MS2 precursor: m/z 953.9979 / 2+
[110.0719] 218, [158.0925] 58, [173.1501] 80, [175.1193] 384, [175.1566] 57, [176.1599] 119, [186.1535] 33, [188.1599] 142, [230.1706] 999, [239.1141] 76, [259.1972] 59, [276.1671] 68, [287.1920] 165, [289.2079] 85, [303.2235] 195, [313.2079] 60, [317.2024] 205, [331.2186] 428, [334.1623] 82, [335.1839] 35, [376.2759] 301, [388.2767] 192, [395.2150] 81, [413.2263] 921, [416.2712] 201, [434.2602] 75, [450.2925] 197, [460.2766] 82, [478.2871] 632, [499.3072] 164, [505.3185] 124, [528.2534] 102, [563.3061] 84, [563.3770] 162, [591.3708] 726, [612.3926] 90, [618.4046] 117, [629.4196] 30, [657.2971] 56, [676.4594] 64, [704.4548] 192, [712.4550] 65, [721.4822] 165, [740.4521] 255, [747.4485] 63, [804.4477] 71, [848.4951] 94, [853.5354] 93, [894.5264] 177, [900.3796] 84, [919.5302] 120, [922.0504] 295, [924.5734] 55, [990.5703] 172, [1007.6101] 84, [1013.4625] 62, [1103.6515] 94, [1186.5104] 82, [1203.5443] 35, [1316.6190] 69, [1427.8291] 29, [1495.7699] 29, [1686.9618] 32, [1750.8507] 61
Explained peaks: Imm-H at 110.0719 | y1-NH3 at 158.0925 | y1 at 175.1193 | whole tag at 230.1706 | int HT at 239.1141 | y2 at 276.1671 | a1 at 303.2235 | b1 at 331.2186 | y3-H2O at 395.2150 | y3 at 413.2263 | a2 at 450.2925 | b2-H2O at 460.2766 | b2 at 478.2871 | y4 at 528.2534 | a3 at 563.3770 | b3 at 591.3708 | y5 at 657.2971 | a4 at 676.4594 | b4 at 704.4548 | b5 at 894.5264 | y7 at 900.3796 | b6 at 1007.6101 | y8 at 1013.4625 | b7-H2O at 1103.6515 | y9-NH3 at 1186.5104 | y9 at 1203.5443 | y10 at 1316.6190
Call: (tmt)-TFLIW(kyn)INEEDHTR (90%)
Chemical formula: C83[13C]4H132N21[15N]O26
Monoisotopic mass: 1905.9788 Da
Error: +1.3 ppm
Matched intensity: 61%
Cleavages seen: 11 of 12
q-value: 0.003
Protein's organism: Mus musculus

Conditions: The sample under study is from Mus musculus. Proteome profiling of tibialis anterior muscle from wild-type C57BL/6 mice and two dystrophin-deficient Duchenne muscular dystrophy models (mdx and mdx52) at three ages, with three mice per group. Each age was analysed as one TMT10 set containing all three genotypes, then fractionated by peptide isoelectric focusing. Sample conditions: strain: C57BL/6 background; material: tibialis anterior muscle; health: mixed: healthy and Duchenne muscular dystrophy models; time: 16 weeks of age; multiplexed genotypes: wild type, mdx, mdx52 (3 mice each); fraction: IEF fraction 60. The digesting enzyme was trypsin. Setup: Q Exactive, HCD.